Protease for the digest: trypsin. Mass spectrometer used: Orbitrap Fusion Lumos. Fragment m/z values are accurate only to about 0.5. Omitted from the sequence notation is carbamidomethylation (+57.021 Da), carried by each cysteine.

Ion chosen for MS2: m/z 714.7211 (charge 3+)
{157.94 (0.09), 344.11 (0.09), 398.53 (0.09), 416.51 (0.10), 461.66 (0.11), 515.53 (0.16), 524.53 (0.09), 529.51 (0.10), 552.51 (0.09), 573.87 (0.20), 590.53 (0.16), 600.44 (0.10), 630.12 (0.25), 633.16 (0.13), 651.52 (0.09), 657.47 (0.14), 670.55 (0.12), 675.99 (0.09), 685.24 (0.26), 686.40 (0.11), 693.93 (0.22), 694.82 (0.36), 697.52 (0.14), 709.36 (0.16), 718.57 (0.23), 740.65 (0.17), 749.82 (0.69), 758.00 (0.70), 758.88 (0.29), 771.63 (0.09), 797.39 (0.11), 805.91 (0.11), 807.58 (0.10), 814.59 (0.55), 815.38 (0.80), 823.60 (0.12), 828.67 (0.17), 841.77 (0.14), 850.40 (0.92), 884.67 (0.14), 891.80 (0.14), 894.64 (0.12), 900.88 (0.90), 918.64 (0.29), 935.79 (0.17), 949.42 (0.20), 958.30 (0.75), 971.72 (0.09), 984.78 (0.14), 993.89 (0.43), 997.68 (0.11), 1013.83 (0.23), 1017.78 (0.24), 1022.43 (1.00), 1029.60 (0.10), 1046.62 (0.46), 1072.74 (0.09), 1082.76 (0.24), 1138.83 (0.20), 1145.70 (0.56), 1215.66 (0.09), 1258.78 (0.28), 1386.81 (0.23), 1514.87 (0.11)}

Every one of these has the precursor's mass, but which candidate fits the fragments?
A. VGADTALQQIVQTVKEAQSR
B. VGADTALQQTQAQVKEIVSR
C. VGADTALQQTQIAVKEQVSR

(A)
How many b and y ions does each candidate match? 23 for A, 17 for B and 17 for C.

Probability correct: 99%
Ion assignments:
y(19) 2+: 1022.43
y(15) 2+: 850.40
y(16) 2+: 900.88
y(17) 2+: 958.30
y(13) 2+: 758.00
y(10): 1145.70
y(14) 2+: 814.59
y(9): 1046.62
y(18) 2+: 993.89
y(8): 918.64
y(11): 1258.78
y(11) 2+: 630.12
y(6): 718.57
y(12): 1386.81
y(12) 2+: 693.93
b(16) 2+ or y(15)-NH3 2+: 841.77
b(19) 2+ or y(18)-H2O 2+: 984.78
b(10): 997.68
y(13): 1514.87
y(9)-NH3: 1029.60
a(7): 600.44